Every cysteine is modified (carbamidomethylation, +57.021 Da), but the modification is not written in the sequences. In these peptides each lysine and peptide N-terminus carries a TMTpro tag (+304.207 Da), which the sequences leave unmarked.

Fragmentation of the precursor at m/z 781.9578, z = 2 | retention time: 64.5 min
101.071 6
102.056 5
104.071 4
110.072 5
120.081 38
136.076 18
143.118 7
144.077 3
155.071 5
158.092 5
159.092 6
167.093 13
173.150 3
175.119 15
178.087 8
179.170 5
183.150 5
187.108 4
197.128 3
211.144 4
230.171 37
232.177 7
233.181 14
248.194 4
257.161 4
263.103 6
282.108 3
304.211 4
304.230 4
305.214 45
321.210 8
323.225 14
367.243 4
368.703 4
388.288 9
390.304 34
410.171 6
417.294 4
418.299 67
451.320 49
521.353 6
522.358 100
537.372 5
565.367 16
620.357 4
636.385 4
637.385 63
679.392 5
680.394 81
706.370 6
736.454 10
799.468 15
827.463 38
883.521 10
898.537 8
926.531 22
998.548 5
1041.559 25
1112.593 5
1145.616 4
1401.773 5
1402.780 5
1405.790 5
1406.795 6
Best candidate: LFDFVN[+0.9840]AK - 99%
Molecular formula: C62[13C]14H117N11[15N]4O19 | Mass error: +0.6 ppm | Intensity explained: 70% | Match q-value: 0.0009 | Taxon: Homo sapiens | Neutral mass: 1561.901 Da | Order taken from the database: none
Ions assigned:
y1: 451.320
y2: 522.358
y3: 637.385
y4: 736.454
y5: 883.521
y6: 998.548
y7: 1145.616
b1: 418.299
b2: 565.367
b3: 680.394
b4: 827.463
b5: 926.531
b6: 1041.559
b7: 1112.593
y3-NH3: 620.357
a1: 390.304
a2: 537.372
a4: 799.468
a5: 898.537
internal FD: 263.103
internal FDF: 410.171
Imm-F: 120.081
intact tag: 305.214

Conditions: The sample was taken from Homo sapiens. Protein digestion was performed with trypsin. MS/MS on Q Exactive, fragmentation by HCD.